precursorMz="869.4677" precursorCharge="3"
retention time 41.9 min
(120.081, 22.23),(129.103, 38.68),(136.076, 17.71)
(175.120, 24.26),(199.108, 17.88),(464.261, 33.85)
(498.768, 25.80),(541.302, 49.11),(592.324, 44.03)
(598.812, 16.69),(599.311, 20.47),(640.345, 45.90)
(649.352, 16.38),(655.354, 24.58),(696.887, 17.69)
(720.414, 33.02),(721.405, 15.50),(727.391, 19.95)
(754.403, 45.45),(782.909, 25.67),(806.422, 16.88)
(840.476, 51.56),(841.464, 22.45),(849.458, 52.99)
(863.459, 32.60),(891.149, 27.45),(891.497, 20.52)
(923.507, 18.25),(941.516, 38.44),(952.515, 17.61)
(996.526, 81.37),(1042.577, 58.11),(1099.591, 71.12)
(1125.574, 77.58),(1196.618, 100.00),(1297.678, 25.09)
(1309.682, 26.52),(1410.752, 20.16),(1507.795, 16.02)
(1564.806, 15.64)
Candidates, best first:
1. VLRGDWLTTGPTLAEFEKQFAAR 0.99
PTMs: none | Formula: C119H184N32O34 | Theoretical neutral mass: 2605.3653 Da | Error: +6.1 ppm | Bond coverage: 15 of 22 | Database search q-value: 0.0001 | Order not shown by the fragments: V1-D5, P11-T12, F20-A22
Peak assignments: 120.081 Imm-F, 175.120 y1, 199.108 internal-PT, 464.261 y4, 498.768 y8++, 541.302 b5, 592.324 y5, 598.812 y10++, 599.311 y10++ 13C, 640.345 b12-H2O++, 649.352 b12++, 655.354 y11++, 696.887 b13-H2O++, 720.414 y6, 727.391 b6, 754.403 y13++, 782.909 y14++, 840.476 b7, 849.458 y7, 863.459 prec-H2O+++, 923.507 b8-H2O, 941.516 b8, 996.526 y8, 1042.577 b9, 1099.591 b10, 1125.574 y9, 1196.618 y10, 1297.678 b12, 1309.682 y11, 1410.752 b13, 1507.795 y13, 1564.806 y14

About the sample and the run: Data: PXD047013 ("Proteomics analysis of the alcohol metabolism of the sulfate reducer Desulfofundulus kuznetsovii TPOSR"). The sample comes from Desulfofundulus sp. TPOSR. The sample: strain: TPOSR (DSM 110707); genome: GCF_011393055.1; material: cells; treatment: lactate (20 mM) as electron donor; time: mid-exponential phase. The peptides come from proteins digested with trypsin. The mass spectrometer used was Orbitrap Exploris 480, with HCD as the fragmentation method.